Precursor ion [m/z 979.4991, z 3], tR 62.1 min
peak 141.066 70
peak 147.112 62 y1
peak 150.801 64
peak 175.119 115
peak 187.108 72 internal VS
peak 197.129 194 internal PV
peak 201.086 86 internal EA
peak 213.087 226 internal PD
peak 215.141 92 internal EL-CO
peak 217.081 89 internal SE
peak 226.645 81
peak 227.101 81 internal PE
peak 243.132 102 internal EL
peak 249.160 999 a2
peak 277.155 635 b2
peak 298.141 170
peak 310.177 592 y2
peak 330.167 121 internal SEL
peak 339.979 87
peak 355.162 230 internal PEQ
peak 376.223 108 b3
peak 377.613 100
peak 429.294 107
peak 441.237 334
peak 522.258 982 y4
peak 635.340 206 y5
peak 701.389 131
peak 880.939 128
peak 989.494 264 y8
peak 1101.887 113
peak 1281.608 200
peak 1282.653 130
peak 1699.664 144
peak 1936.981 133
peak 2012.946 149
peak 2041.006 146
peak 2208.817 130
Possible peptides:
  YIVSELENVEAGRPVQYPEQLPDYK (confidence 0.90)
Elemental formula: C133H202N32O43
Theoretical neutral mass: 2935.4604 Da
Share of listed intensity explained: 67%
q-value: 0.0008
Neutral mass: 2935.475 Da

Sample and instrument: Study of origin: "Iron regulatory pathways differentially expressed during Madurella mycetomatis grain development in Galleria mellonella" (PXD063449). The material is from Madurella mycetomatis. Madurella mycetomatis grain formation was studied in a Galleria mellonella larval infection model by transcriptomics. The sample: strain: MM55; material: mycelia; treatment: iron limitation; time: 7 days; medium: iron-deplete yeast nitrogen base with glucose and glutamine, pH 6.5; extract: SDS lysate, FASP tryptic digest. Digestion enzyme: trypsin. Recorded with HCD fragmentation (instrument: Q Exactive).